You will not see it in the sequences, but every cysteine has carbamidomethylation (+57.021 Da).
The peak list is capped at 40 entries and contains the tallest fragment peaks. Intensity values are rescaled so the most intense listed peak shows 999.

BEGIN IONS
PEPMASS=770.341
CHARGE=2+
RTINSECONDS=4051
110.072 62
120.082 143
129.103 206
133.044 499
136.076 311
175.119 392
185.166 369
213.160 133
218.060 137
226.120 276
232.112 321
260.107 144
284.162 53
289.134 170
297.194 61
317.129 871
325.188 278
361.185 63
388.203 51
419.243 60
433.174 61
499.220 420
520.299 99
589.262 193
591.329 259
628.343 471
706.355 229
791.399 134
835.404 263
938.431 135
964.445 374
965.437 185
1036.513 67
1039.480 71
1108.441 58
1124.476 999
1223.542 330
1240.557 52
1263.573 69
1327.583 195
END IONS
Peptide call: VGCVCEEDATMIR
Probability correct: 99%
Close rivals: nothing close
Modified residues: only the fixed ones
Chemical formula: C60H102N18O23S3
Calculated mass: 1538.6527 Da
Backbone bonds with an ion: 9 of 12
Neutral mass: 1538.667 Da
Residues the ladder does not order: V1-C3, M11-I12
Ion assignments: 129.10 (a2) | 133.04 (C(cam) immonium) | 175.12 (y1) | 218.06 (int. GC) | 232.11 (int. CV-CO) | 260.11 (int. CV) | 289.13 (a3) | 317.13 (b3) | 419.24 (y3) | 520.30 (y4) | 591.33 (y5) | 706.36 (y6) | 835.40 (y7) | 964.45 (y8) | 1124.48 (y9) | 1223.54 (y10)

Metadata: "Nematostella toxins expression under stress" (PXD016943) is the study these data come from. Biological source: Nematostella vectensis. Conditions of this sample: material: whole polyps (3 females pooled); strain: North Carolina population; treatment: control (20 °C, normal conditions). For digestion, trypsin was used. Run on Q Exactive, fragmented with HCD.